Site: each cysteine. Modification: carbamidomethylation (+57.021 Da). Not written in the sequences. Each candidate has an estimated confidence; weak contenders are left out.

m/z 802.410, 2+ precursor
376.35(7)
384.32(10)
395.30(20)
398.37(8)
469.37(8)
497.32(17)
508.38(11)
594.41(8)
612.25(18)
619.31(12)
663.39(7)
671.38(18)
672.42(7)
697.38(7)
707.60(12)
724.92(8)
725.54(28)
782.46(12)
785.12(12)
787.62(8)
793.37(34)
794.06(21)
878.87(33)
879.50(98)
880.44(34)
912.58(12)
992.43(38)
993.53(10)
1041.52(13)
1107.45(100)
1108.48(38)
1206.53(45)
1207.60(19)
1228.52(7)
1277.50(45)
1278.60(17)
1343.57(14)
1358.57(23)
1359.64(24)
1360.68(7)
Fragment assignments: 376.35 y3; 619.31 y5; 782.46 y6; 879.50 y7; 992.43 y8; 1107.45 y9; 1206.53 y10; 1277.50 y11; 398.37 b5; 497.32 b6; 612.25 b7; 725.54 b8; 1228.52 b12; 1358.57 y12-H2O; 1359.64 y12-NH3; 594.41 b7-H2O; 469.37 a6; 697.38 a8; 793.37 parent-H2O++; 880.44 y7 isotope; 993.53 y8 isotope; 1108.48 y9 isotope; 1207.60 y10 isotope; 1278.60 y11 isotope; 1360.68 y12-NH3 isotope
First choice: IGGVAVDLPYGWNDK - almost certain
Calculated mass: 1602.8042 Da
Source protein: NAD(P)H-quinone oxidoreductase subunit H (ndhH, Q8KX37)
Position in protein: 161-175
Measured neutral mass: 1602.805 Da
Stretches of unproven order: I1-V4, G11-W12, N13-K15

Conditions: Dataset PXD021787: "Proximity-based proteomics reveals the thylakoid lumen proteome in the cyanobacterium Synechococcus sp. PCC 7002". Species listed for the study: Synechococcus sp. and Picosynechococcus sp. PCC 7002. Conditions of this sample: strain: PCC 7002; material: cells; medium: A+ medium, 37 °C, continuous light; treatment: biotin-phenol 2.5 mM 30 min then H2O2 10 mM 1 min (APEX2 labelling); extract: streptavidin enrichment of biotinylated proteins, on-bead trypsin digest. For digestion, trypsin was used. Instrument for these spectra: Q Exactive HF-X. Fragment m/z values are accurate only to about 0.5.